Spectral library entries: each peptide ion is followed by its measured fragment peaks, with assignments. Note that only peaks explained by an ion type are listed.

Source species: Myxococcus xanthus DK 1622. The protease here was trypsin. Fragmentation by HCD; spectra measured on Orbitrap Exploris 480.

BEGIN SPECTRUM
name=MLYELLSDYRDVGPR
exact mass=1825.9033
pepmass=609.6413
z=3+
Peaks
(265.118 5) [YE-CO internal]
(277.154 2) [LY internal]
(293.114 9) [YE internal]
(406.199 4) [LYE internal]
(408.194 3) [b3]
(428.261 21) [y4]
(431.730 28) [y7²⁺]
(532.760 9) [y9²⁺]
(589.302 15) [y10²⁺]
(645.843 25) [y11²⁺]
(701.361 3) [y12-H2O²⁺]
(710.364 31) [y12²⁺]
(782.887 1) [y13-H2O²⁺]
(791.897 100) [y13²⁺]
(848.440 22) [y14²⁺]
(1047.491 2) [y9-NH3]
END SPECTRUM
Posterior probability: 98%